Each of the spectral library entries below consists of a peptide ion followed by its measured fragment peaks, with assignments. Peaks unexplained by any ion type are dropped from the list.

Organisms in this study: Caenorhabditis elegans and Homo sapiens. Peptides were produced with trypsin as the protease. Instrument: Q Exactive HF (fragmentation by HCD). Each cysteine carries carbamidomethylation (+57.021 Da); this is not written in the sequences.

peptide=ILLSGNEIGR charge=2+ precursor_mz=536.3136
84.045 4 immonium E-18
86.097 100 immonium L/I
87.056 2 immonium N
102.055 3 immonium E
112.088 2 immonium R-17
143.118 1 IG-28 internal
158.092 2 y1-17
171.113 1 IG internal
173.129 3 LS-28 internal
175.119 7 y1
183.113 3 LS-18 internal
199.181 57 a2
201.124 6 LS internal
227.176 31 b2
232.140 3 y2
244.094 2 NE internal
345.225 5 y3
388.144 2 SGNE internal
588.306 2 y5
645.332 10 y6
715.335 1 y7-17
732.365 29 y7
827.445 3 y8-18
828.424 1 y8-17
845.449 34 y8
958.532 6 y9
ID confidence: 0.99

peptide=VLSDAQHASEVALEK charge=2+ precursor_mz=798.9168
110.072 57 immonium H
129.102 84 y1-18
130.086 57 y1-17
147.113 100 y1
185.165 51 a2
213.160 28 b2
258.144 51 y2-18
276.157 38 y2
389.238 14 y3
460.279 13 y4
559.346 14 y5
591.810 16 y11^2+
649.321 11 y12^2+
692.836 25 y13^2+
751.374 14 b7
775.426 15 y7
790.405 15 p-17^2+
822.408 14 b8
846.457 21 y8
983.511 34 y9
1038.476 22 b10
1137.554 16 b11
1208.577 24 b12
1384.660 16 y13
ID confidence: 0.99

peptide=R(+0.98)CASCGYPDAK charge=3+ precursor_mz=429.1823
101.108 2 immonium K
129.103 34 y1-18
130.087 13 y1-17
133.043 16 immonium C(cam)
136.076 100 immonium Y
141.066 2 AS-18 internal
147.113 31 y1
159.077 4 AS internal
185.092 5 PD-28 internal
187.072 2 DA internal
200.140 5 y2-18
201.124 5 y2-17
213.088 19 PD internal
215.619 9 y4^2+
218.150 48 y2
284.125 13 PDA internal
301.095 2 b2-17
315.168 4 y3-18
318.124 8 b2
333.177 10 y3
361.164 4 a3
389.161 14 b3
412.220 5 y4-18
448.197 5 a4
458.183 9 b4-18
476.193 14 b4
636.223 4 b5
650.313 5 y6
665.251 14 a6
693.247 28 b6
ID confidence: 0.85